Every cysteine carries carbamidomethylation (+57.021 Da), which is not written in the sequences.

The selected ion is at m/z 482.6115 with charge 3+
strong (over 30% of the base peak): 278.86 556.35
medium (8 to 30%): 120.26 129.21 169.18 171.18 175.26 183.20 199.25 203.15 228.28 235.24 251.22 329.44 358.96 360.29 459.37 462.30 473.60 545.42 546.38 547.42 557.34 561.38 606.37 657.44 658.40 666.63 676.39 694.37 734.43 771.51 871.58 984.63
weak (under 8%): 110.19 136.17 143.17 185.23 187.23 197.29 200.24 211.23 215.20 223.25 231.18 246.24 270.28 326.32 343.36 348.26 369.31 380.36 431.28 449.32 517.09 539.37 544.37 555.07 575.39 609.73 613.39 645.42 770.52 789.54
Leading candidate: INPHITITPVNAR, very high
Elemental formula: C64H108N20O18
Calculated mass: 1444.8150 Da
Mass error: -1.6 ppm
Intensity explained: 51%
Backbone bonds with an ion: 11 of 12
Order not fixed by the main ion series: I1-N2
Fragment ions: y1 175.26 | y2 246.24 | y3 360.29 | y4 459.37 | y5 556.35 | y5++ 278.86 | y6 657.44 | y6++ 329.44 | y7 770.52 | y8 871.58 | y9 984.63 | y10++ 561.38 | b2 228.28 | b4 462.30 | b5 575.39 | b6 676.39 | b7 789.54 | y5-NH3 539.37 | b2-NH3 211.23 | b7-H2O 771.51 | a5 547.42 | imm H 110.19

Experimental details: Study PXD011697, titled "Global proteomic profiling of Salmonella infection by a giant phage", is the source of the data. The origin of the sample is Salmonella phage SPN3US. Recorded for this sample: material: cells; medium: M9CA medium with glucose. The proteins underwent trypsin digestion. The data come from Orbitrap Fusion Lumos. Fragment m/z values are accurate only to about 0.5.